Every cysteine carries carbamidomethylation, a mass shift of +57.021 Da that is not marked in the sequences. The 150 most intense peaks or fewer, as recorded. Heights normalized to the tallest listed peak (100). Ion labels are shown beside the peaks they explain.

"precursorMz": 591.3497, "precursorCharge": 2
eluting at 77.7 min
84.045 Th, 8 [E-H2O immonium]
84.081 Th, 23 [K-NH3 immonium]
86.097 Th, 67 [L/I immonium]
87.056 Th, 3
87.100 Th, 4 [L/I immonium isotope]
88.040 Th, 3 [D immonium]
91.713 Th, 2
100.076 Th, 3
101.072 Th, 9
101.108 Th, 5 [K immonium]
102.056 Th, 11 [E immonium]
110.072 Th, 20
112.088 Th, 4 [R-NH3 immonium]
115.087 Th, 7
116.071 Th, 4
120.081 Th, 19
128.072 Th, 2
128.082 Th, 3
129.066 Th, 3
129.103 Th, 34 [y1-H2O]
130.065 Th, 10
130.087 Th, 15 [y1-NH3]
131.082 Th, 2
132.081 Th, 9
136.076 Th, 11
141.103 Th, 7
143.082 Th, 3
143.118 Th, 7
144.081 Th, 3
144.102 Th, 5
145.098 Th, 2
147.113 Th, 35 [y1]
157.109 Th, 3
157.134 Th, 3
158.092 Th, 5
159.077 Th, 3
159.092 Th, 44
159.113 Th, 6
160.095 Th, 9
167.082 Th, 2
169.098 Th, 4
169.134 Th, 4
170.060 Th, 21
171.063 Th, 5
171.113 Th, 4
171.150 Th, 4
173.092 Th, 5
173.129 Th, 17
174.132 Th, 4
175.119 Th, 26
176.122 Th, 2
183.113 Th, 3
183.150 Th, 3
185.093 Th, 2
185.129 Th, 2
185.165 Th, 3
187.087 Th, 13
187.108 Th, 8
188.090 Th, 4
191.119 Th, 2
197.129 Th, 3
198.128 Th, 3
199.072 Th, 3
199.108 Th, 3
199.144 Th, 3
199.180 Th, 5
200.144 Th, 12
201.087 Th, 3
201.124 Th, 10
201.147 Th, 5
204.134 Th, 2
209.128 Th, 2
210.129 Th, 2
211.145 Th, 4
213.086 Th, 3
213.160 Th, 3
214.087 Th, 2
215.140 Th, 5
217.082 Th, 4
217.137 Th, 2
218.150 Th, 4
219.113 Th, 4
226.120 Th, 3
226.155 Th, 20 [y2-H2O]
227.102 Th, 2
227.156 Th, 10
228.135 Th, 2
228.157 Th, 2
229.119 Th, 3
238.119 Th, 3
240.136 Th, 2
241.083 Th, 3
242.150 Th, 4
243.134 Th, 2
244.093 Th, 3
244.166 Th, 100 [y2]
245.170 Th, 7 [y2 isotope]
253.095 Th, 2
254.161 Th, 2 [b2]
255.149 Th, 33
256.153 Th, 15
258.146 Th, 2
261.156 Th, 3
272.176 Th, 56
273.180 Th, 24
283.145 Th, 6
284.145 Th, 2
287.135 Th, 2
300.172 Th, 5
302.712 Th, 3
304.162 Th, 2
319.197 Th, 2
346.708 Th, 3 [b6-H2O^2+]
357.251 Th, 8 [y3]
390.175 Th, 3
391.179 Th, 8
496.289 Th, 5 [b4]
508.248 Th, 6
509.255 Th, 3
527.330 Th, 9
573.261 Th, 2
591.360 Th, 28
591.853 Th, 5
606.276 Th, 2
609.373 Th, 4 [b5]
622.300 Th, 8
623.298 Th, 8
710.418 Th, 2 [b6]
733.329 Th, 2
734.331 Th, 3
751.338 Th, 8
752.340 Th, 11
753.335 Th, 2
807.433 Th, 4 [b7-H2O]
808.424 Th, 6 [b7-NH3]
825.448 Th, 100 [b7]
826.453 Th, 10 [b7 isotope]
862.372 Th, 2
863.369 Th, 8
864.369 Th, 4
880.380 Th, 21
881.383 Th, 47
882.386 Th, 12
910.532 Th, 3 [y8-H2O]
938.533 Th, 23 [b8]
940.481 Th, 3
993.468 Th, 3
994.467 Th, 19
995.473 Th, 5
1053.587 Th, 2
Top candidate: RPELITDIPK - very strong
Modifications: none
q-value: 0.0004
From protein: Mitochondrial inner membrane protease subunit 2 (immp-2, Q9N371)
Measured neutral mass: 1180.685 Da

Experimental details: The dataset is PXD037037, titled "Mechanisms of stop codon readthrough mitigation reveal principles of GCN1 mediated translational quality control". The study covers Caenorhabditis elegans and Homo sapiens. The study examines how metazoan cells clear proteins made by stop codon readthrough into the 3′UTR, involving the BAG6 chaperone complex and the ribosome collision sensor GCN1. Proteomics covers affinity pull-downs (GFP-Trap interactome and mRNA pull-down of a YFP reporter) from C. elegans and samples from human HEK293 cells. Cleavage enzyme: trypsin. Run on Q Exactive HF, fragmented with HCD.